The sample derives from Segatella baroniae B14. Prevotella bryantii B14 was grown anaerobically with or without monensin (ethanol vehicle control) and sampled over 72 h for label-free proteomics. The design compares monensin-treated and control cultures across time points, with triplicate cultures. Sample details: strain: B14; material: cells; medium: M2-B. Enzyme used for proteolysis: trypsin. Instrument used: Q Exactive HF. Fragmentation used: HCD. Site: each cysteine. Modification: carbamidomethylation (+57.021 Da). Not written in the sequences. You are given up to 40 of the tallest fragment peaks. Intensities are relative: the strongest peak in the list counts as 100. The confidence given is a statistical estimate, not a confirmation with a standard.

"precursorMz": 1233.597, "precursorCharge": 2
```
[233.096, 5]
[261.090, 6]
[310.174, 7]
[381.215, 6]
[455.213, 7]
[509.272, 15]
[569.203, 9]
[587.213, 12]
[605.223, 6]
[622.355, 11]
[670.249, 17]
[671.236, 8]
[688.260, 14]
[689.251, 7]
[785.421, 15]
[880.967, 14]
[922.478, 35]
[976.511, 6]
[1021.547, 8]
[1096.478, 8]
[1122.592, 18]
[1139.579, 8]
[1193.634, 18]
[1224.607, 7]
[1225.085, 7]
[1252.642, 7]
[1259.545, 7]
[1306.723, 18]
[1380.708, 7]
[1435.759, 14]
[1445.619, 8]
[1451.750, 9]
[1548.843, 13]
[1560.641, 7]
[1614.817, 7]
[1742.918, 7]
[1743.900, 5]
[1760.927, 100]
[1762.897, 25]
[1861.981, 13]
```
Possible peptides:
- EMENTTPDLELATVHYLGAAYK 99%
PTMs: none | Elemental formula: C109H168N26O37S | Monoisotopic mass: 2465.1784 Da | Matched intensity: 75% | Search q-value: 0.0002 | Protein: Rubredoxin/rubrerythrin (PBR_1296, D8DTP5) | Organism: Segatella baroniae | Observed mass: 2465.179 Da | Stretches of unproven order: E1-M2, E3-T5, P7-D8, G18-A19, Y21-K22
Peak identities: y16 at 1760.927 | y8 at 922.478 | y11 at 1193.634 | y10 at 1122.592 | y12 at 1306.723 | y5 at 509.272 | y7 at 785.421 | y13 at 1435.759 | b6-H2O at 688.260 | y16²⁺ at 880.967 | y17 at 1861.981 | y14 at 1548.843 | b5-H2O at 587.213 | y6 at 622.355 | y9 at 1021.547 | y16-H2O at 1742.918 | y2 at 310.174 | b6-NH3 at 689.251 | PDLE internal at 455.213 | prec-H2O²⁺ at 1224.607 | prec-NH3²⁺ at 1225.085 | b2 at 261.090 | b5 at 605.223 | y3 at 381.215 | a2 at 233.096 | y16-NH3 at 1743.900